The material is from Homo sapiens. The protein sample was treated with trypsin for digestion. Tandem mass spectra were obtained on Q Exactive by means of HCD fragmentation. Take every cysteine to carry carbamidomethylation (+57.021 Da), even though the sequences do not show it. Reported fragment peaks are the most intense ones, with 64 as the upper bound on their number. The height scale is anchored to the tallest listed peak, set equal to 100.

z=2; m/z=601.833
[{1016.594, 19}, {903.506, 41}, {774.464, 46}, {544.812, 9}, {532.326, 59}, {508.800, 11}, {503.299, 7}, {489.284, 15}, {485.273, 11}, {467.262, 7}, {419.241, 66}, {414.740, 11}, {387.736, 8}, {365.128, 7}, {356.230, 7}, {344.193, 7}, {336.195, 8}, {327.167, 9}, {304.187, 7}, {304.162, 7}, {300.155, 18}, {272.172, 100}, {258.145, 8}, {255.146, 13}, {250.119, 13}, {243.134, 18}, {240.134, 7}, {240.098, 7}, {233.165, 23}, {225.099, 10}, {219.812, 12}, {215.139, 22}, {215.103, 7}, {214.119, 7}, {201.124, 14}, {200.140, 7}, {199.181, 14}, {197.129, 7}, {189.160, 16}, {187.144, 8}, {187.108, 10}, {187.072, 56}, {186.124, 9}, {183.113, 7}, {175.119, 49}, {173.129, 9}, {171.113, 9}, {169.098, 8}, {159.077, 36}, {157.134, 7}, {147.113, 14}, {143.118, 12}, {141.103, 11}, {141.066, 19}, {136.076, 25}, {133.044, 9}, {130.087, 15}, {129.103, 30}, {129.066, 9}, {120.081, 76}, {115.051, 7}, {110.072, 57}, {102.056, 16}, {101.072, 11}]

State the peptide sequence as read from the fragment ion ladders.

Precursor at m/z 601.833 and 2+, hence neutral mass 1201.651 Da.

y ladder as read from the C-terminus, with water plus a proton (19.018) as the base:
y1 175.119: +156.101 = R
y2 272.172: +97.053 = P
y3 419.241: +147.069 = F
y4 532.326: +113.085 = L/I
y(n) 774.464: +242.138 = maybe E + L/I, or K + N; order not shown
y(n) 903.506: +129.042 = E
y(n) 1016.594: +113.088 = L/I
From the last y ion to the whole peptide (MH+): 186.06 = maybe W, or A + D, or E + G; order not shown

Series: b; read from: N-terminus; start: a proton (1.007):
b(n) 187.072: +186.065 = maybe W, or A + D, or E + G; order not shown
b(n) 300.155: +113.083 = L/I

From these steps alone: [186.065]LE[242.138]LFPR. Leu and Ile weigh the same, so both are written L.

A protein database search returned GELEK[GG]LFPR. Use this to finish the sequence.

The gap of 186.065 is GE, calculated 186.064.
The gap of 242.138 is K[GG], calculated 242.138.
Its calculated mass is 1201.646 Da, and the precursor gives 1201.651.

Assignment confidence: 99%
Interpreted peaks: 175.119 -> y1 | 272.172 -> y2 | 419.241 -> y3 | 532.326 -> y4 | 774.464 -> y5 | 387.736 -> y5²⁺ | 903.506 -> y6 | 1016.594 -> y7 | 508.800 -> y7²⁺ | 187.072 -> b2 | 300.155 -> b3 | 255.146 -> y2-NH3 | 327.167 -> b5-H2O²⁺ | 159.077 -> a2 | 215.139 -> int(EL-CO) | 243.134 -> int(EL) | 356.230 -> int(K[GG]L) | 467.262 -> int(LEK[GG]-H2O) | 485.273 -> int(LEK[GG]) | 503.299 -> int(K[GG]LF) | 102.056 -> imm(E) | 120.081 -> imm(F)